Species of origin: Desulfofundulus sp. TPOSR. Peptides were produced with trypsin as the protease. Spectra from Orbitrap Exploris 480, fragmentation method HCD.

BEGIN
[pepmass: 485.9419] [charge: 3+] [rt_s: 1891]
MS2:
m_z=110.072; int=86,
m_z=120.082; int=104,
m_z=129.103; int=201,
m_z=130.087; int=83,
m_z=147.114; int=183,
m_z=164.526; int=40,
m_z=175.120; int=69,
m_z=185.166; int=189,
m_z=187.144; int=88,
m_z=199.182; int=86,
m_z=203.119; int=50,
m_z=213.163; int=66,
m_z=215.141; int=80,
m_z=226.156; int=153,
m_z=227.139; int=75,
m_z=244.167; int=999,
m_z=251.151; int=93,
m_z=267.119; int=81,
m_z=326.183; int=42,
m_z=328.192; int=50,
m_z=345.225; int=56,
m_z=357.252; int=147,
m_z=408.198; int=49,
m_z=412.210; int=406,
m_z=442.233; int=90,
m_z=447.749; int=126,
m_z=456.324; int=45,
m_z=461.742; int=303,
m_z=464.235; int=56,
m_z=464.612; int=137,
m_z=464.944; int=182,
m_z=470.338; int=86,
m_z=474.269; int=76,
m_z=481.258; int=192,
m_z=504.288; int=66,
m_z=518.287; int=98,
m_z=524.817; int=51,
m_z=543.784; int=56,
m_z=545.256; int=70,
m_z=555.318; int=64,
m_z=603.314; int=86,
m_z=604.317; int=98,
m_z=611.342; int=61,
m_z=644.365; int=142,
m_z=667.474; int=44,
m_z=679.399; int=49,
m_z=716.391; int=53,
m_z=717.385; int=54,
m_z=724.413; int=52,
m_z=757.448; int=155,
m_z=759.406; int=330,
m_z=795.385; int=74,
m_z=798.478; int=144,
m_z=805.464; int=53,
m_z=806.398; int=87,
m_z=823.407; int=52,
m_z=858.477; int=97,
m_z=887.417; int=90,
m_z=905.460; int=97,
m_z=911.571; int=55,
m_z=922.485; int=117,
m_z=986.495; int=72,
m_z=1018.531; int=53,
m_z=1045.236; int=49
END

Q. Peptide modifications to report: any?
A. Yes: oxidation on M1.

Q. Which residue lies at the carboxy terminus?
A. It is lysine (K).

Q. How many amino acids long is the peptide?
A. A total of 13 residues.

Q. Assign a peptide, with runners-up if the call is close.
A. M(ox)FLHLGGDVIIPK
ID confidence: 99%

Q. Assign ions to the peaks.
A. 110.072 imm H, 120.082 imm F, 129.103 y(1)-H2O, 130.087 y(1)-NH3, 147.114 y(1), 226.156 y(2)-H2O, 227.139 y(2)-NH3, 244.167 y(2), 267.119 a(2), 357.252 y(3), 408.198 b(3), 464.612 parent-CH4SO 3+, 464.944 parent-CH4SO 3+ iso1, 470.338 y(4), 481.258 b(4)-CH4SO, 524.817 y(10) 2+, 545.256 b(4), 798.478 y(8), 887.417 b(8), 911.571 y(9), 922.485 b(9)-CH4SO, 986.495 b(9)

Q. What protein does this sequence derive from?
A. DUF370 domain-containing protein (SAMN02745219_00790, A0A1M6D1N4, Desulfofundulus thermosubterraneus), residues 1 to 13.

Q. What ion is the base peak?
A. The peak at m/z 244.167 is the ion y(2), which here means the last 2 residues (PK), charge 1+.

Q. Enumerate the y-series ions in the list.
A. y1, y2, y3, y4, y8, y9 and y10.